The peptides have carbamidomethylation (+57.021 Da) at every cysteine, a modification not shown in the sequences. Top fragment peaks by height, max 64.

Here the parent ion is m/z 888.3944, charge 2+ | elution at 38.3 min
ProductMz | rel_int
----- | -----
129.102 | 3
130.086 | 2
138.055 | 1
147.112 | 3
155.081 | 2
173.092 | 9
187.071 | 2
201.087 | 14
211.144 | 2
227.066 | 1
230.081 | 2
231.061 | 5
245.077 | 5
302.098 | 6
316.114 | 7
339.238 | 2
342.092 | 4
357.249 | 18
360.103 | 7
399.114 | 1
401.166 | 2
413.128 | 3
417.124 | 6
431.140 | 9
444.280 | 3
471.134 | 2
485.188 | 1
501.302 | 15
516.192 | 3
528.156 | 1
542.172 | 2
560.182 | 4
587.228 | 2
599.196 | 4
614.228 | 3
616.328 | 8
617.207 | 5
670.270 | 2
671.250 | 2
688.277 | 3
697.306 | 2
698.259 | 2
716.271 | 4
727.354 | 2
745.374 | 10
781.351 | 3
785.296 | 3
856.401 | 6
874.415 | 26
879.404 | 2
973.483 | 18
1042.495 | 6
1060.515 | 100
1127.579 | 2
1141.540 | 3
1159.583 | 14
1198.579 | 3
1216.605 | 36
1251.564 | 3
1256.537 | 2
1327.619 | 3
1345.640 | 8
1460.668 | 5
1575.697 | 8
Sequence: AEDDEGVSVEEDGSPLK, confident, 99%
Modifications: none
Formula: C72H114N18O34
Precursor mass error: -0.1 ppm
Explained intensity: 90%
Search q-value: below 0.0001
Source protein: Alpha-mannosidase (SMACR_00353, A0A8S8ZHH8)
Residues: 1001-1017
Species: Sordaria macrospora
Neutral mass: 1774.774 Da
Peaks accounted for: y1 = 147.112; y3 = 357.249; y4 = 444.280; y5 = 501.302; y6 = 616.328; y7 = 745.374; y8 = 874.415; y9 = 973.483; y10 = 1060.515; y11 = 1159.583; y12 = 1216.605; y13 = 1345.640; y14 = 1460.668; y15 = 1575.697; b2 = 201.087; b3 = 316.114; b4 = 431.140; b5 = 560.182; b6 = 617.207; b7 = 716.271; y1-H2O = 129.102; y1-NH3 = 130.086; y3-H2O = 339.238; y7-H2O = 727.354; y8-H2O = 856.401; y10-H2O = 1042.495; b4-H2O = 413.128; b5-H2O = 542.172; b6-H2O = 599.196; b7-H2O = 698.259; b8-H2O = 785.296; a2 = 173.092; a7 = 688.277; internal EG = 187.071; internal PL = 211.144; internal ED-H2O = 227.066; internal DD = 231.061; internal ED = 245.077; internal DEG = 302.098; internal EDD-H2O = 342.092; internal EDD = 360.103; internal DEGV = 401.166; internal DDEG = 417.124

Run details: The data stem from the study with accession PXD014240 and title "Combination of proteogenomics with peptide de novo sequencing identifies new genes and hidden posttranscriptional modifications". Species: Sordaria macrospora. Experimental condition: strain: R19027 (wild type); genotype: wild type; genome: PRJNA391581; material: mycelium; time: 7 days; medium: BMM liquid medium; method: trypsin digestion, pH 8. Cleavage enzyme: trypsin.